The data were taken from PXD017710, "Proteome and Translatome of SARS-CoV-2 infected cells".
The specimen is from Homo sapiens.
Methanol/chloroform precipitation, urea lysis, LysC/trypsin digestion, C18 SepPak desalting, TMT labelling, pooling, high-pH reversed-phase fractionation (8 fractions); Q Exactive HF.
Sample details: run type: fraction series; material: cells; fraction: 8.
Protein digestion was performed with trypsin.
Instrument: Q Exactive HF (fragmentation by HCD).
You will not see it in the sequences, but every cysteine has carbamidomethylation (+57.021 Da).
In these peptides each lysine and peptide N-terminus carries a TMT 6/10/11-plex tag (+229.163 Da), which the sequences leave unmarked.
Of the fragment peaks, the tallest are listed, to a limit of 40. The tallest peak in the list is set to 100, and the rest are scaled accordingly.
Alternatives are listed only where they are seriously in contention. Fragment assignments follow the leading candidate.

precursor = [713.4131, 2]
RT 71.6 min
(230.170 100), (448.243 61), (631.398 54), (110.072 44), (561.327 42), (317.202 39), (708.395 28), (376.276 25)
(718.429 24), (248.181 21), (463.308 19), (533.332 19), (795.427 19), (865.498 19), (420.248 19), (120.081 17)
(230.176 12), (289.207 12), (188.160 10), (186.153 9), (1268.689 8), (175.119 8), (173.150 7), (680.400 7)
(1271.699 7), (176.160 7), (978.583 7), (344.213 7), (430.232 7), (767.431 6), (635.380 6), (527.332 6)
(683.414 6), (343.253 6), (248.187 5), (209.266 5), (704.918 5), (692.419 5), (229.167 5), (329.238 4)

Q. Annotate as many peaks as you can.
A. 376.276 y1 | 463.308 y2 | 631.398 y4 | 718.429 y5 | 865.498 y6 | 978.583 y7 | 317.202 b1 | 448.243 b2 | 561.327 b3 | 708.395 b4 | 795.427 b5 | 430.232 b2-H2O | 289.207 a1 | 420.248 a2 | 533.332 a3 | 680.400 a4 | 767.431 a5 | 120.081 imm. F | 230.170 tag ion

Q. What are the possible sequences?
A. SMIFSPASK (99%)

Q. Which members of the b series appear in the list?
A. b1, b2, b3, b4 and b5.

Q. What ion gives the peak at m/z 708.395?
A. That peak, m/z 708.395, is b4: the first 4 residues (SMIF), charge 1+.

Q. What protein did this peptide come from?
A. Stromal interaction molecule 2 (STIM2, Q9P246), residues 661 to 669.